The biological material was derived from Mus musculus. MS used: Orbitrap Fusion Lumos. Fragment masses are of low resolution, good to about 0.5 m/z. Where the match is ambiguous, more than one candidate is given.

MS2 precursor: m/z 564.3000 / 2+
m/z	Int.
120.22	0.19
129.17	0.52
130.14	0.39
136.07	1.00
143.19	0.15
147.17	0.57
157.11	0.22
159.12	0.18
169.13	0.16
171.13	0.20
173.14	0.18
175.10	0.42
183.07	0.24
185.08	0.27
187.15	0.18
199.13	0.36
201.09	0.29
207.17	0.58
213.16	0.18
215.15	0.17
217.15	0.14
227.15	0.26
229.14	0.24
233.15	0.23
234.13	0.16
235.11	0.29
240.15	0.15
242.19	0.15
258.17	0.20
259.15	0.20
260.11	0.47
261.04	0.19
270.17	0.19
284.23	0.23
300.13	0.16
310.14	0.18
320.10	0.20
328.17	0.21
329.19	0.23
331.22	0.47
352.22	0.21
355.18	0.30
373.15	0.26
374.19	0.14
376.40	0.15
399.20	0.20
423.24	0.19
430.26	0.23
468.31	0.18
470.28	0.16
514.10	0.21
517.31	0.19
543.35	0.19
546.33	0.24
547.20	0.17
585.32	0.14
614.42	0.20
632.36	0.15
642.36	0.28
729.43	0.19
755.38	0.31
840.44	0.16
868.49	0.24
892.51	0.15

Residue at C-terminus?
K, lysine.

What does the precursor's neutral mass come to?
The value is 1126.585 Da, the product of (m/z − 1.00728) and 2.

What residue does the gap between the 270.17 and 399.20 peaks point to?
Subtraction gives 129.03, which matches the residue mass of glutamate (E) (129.04).

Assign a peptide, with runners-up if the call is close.
* [Acetyl]-K[Acetyl]GEDPGSLIK (almost certain, 99%)

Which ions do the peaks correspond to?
{"y1 +K": 147.17, "y2 +I": 260.11, "y5 +GSL": 517.31, "y6 +P": 614.42, "y7 +D": 729.43, "b1 +[Acetyl]-K[Acetyl]": 213.16, "b2 +G": 270.17, "b3 +E": 399.20, "b7": 755.38, "b8 +L": 868.49, "y1-H2O": 129.17, "a1": 185.08, "a2 or y2-H2O": 242.19}

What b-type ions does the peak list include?
b1, b2, b3, b7 and b8.

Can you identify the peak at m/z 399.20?
The peak at m/z 399.20 comes from b3, that is, the first 3 residues (KGE), charge 1+.

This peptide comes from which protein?
Transmembrane protein 205 (Tmem205, Q91XE8), residues 3 to 12.